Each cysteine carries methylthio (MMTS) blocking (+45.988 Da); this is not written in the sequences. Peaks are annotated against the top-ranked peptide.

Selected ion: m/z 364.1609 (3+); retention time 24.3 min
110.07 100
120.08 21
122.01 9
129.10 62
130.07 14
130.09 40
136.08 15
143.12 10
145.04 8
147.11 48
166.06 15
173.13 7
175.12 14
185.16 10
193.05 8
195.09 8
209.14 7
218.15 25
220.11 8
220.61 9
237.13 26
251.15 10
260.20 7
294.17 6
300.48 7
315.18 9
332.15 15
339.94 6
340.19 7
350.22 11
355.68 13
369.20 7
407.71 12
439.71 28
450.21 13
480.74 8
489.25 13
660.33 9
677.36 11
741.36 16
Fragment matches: y1+ at 147.11 | y2+ at 218.15 | y1-H2O+ at 129.10 | y1-NH3+ at 130.09 | y7-H2O++ at 369.20 | a2+ at 193.05 | Imm-H at 110.07
Ranking: {"ACDEGHITAK": "weak, 60%", "another sequence or form": "weak, 40%"}

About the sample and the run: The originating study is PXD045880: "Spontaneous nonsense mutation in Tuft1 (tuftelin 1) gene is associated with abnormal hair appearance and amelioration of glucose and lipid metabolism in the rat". Sample organism: Rattus norvegicus. Recorded for this sample: strain: BXH6 recombinant inbred; material: liver; genotype: Tuft1 nonsense mutant. Digested with trypsin. For these measurements the instrument was Orbitrap Exploris 480 and fragmentation was done by HCD.